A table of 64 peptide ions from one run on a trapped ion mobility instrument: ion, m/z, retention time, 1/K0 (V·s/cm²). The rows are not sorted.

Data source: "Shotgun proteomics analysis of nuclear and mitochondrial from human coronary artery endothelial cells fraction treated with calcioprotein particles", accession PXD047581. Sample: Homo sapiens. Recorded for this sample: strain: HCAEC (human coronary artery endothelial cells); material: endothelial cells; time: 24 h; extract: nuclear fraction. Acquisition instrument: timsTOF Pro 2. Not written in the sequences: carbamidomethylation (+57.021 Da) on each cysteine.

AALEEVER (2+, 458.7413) RT 11.3 min; 1/K0 = 0.805
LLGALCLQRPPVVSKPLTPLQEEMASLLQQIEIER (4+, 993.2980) RT 52.3 min; 1/K0 = 1.031
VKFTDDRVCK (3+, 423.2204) RT 8.5 min; 1/K0 = 0.748
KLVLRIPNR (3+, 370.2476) RT 15.1 min; 1/K0 = 0.726
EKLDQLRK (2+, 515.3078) RT 7.4 min; 1/K0 = 0.856
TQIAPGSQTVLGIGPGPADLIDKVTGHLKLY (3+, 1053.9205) RT 50.6 min; 1/K0 = 1.124
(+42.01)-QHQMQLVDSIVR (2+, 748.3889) RT 32.0 min; 1/K0 = 1.027
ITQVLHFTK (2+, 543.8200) RT 17.2 min; 1/K0 = 0.901
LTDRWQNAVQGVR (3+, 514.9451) RT 18.8 min; 1/K0 = 0.794
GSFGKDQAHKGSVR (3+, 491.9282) RT 6.7 min; 1/K0 = 0.811
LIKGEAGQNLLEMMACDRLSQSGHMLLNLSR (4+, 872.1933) RT 44.8 min; 1/K0 = 1.058
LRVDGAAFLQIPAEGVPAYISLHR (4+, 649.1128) RT 45.7 min; 1/K0 = 0.955
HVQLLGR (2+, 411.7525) RT 10.5 min; 1/K0 = 0.779
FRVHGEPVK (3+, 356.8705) RT 7.8 min; 1/K0 = 0.735
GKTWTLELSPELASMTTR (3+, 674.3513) RT 40.3 min; 1/K0 = 0.894
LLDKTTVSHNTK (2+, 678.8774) RT 7.6 min; 1/K0 = 0.982
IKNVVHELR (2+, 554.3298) RT 8.7 min; 1/K0 = 0.895
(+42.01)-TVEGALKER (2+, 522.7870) RT 14.6 min; 1/K0 = 0.868
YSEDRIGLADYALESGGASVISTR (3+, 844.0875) RT 37.4 min; 1/K0 = 1.069
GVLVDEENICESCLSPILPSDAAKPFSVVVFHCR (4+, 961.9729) RT 47.7 min; 1/K0 = 1.121
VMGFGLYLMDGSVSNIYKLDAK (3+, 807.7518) RT 49.0 min; 1/K0 = 1.013
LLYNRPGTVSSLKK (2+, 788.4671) RT 12.6 min; 1/K0 = 1.051
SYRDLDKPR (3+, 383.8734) RT 7.5 min; 1/K0 = 0.744
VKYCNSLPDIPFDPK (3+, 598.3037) RT 32.9 min; 1/K0 = 0.844
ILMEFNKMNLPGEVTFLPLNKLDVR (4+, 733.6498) RT 49.4 min; 1/K0 = 0.990
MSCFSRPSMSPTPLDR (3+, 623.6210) RT 22.7 min; 1/K0 = 0.834
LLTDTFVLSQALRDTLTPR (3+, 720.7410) RT 49.0 min; 1/K0 = 0.978
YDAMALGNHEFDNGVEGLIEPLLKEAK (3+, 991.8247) RT 49.2 min; 1/K0 = 1.203
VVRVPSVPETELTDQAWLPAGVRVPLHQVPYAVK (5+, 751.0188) RT 44.2 min; 1/K0 = 1.037
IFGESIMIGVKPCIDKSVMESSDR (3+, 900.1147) RT 38.0 min; 1/K0 = 1.125
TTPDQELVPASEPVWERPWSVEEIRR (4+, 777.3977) RT 39.6 min; 1/K0 = 0.970
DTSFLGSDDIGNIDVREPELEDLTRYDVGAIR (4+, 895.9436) RT 47.7 min; 1/K0 = 1.076
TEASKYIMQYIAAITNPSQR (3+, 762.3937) RT 47.1 min; 1/K0 = 1.005
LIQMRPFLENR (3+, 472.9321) RT 27.5 min; 1/K0 = 0.747
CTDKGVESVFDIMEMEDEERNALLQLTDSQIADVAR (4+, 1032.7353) RT 52.1 min; 1/K0 = 1.151
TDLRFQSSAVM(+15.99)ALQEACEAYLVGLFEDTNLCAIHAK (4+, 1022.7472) RT 52.4 min; 1/K0 = 1.193
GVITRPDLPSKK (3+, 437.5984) RT 11.4 min; 1/K0 = 0.703
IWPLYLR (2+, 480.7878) RT 37.9 min; 1/K0 = 0.876
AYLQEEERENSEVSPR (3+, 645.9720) RT 13.0 min; 1/K0 = 0.905
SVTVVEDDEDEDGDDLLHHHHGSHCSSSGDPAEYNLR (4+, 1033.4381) RT 21.2 min; 1/K0 = 1.006
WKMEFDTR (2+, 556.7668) RT 20.2 min; 1/K0 = 0.878
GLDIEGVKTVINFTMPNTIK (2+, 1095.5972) RT 46.8 min; 1/K0 = 1.280
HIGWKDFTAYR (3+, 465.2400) RT 21.6 min; 1/K0 = 0.799
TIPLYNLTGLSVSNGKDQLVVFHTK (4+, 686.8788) RT 43.5 min; 1/K0 = 0.954
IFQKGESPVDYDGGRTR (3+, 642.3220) RT 13.2 min; 1/K0 = 0.940
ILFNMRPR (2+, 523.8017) RT 19.6 min; 1/K0 = 0.893
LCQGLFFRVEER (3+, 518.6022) RT 28.9 min; 1/K0 = 0.828
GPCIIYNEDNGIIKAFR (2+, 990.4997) RT 35.8 min; 1/K0 = 1.178
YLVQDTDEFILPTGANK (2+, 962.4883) RT 39.6 min; 1/K0 = 1.148
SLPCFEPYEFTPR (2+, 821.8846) RT 40.1 min; 1/K0 = 1.067
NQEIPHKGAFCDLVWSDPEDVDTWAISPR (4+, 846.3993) RT 43.6 min; 1/K0 = 1.001
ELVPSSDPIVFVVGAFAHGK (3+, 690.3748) RT 51.1 min; 1/K0 = 0.961
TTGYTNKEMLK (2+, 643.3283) RT 9.1 min; 1/K0 = 0.991
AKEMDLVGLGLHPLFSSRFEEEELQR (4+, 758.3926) RT 42.1 min; 1/K0 = 1.010
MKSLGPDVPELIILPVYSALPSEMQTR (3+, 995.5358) RT 51.6 min; 1/K0 = 1.040
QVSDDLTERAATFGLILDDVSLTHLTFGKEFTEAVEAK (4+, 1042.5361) RT 51.8 min; 1/K0 = 1.212
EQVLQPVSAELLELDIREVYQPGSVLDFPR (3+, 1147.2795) RT 52.3 min; 1/K0 = 1.151
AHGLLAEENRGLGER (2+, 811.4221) RT 12.1 min; 1/K0 = 1.069
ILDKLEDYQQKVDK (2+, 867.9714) RT 18.9 min; 1/K0 = 1.135
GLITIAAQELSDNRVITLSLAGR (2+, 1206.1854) RT 48.8 min; 1/K0 = 1.394
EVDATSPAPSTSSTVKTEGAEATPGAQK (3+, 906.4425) RT 14.7 min; 1/K0 = 1.011
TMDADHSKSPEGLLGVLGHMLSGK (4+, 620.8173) RT 46.2 min; 1/K0 = 0.893
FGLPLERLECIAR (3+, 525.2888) RT 40.2 min; 1/K0 = 0.776
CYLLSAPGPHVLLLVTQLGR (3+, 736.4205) RT 49.8 min; 1/K0 = 0.925